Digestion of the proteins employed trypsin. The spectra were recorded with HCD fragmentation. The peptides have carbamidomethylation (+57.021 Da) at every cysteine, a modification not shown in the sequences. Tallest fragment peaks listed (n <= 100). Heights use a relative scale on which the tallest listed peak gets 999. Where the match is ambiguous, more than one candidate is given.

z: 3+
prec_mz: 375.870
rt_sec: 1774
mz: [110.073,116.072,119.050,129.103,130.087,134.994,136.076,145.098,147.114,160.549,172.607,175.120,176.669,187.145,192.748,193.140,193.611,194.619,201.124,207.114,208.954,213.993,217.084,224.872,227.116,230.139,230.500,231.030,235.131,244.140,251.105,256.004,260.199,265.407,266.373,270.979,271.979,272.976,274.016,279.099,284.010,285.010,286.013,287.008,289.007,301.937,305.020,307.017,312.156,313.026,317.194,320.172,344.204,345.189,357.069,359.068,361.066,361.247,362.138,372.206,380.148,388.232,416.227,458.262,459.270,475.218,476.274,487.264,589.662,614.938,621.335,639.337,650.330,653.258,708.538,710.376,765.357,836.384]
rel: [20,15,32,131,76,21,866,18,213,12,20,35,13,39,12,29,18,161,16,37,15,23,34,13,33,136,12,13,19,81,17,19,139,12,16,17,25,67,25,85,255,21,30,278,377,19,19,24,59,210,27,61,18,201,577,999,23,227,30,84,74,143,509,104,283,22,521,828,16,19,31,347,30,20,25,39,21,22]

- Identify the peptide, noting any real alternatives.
  SRTAAYN(+0.98)TLK
Estimated probability: 99%

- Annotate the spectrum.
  {"129.103": "y1-H2O", "130.087": "y1-NH3", "136.076": "Imm-Y", "147.114": "y1", "217.084": "internal N(+0.98)T", "227.116": "b2-NH3", "235.131": "b5-H2O++", "244.140": "b2", "251.105": "internal YN(+0.98)-CO", "260.199": "y2", "279.099": "internal YN(+0.98)", "317.194": "a3", "320.172": "y5++", "345.189": "b3", "361.247": "y3", "362.138": "internal YN(+0.98)T-H2O", "380.148": "internal YN(+0.98)T", "388.232": "a4", "416.227": "b4", "458.262": "y4-H2O", "459.270": "a5", "476.274": "y4", "487.264": "b5", "639.337": "y5", "650.330": "b6", "710.376": "y6", "765.357": "b7"}

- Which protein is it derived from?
  V-type proton ATPase subunit C 2 (ATP6V1C2, Q8NEY4), residues 137 to 146.

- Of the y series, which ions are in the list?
  y1, y2, y3, y4, y5 and y6.

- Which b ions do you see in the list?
  b2, b3, b4, b5, b6 and b7.